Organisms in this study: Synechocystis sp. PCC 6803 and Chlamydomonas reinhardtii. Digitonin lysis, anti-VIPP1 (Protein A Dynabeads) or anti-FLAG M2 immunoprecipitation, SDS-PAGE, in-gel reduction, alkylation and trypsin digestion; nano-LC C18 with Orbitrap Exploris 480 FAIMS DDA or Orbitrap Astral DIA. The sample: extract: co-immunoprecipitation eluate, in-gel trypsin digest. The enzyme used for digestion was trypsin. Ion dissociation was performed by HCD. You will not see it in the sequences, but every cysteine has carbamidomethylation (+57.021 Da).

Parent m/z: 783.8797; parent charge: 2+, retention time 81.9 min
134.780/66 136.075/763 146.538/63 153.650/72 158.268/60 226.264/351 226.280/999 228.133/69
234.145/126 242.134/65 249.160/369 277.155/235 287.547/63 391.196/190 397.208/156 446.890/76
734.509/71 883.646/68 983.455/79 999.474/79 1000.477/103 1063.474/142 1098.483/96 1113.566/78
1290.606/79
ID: YLNLNYM(ox)EIYSK, probability 0.90
Modified residues: oxidation on M7 | Formula: C72H107N15O22S | Calculated mass: 1565.7436 Da | Precursor error: +0.8 ppm | Intensity explained: 49% | Cleavages seen: 5 of 11 | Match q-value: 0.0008
Identified fragments:
imm. Y: 136.075
int LN: 228.133
y2: 234.145
a2: 249.160
b2: 277.155
b3: 391.196
y3: 397.208
y8-CH4SO: 999.474
y8: 1063.474
y10: 1290.606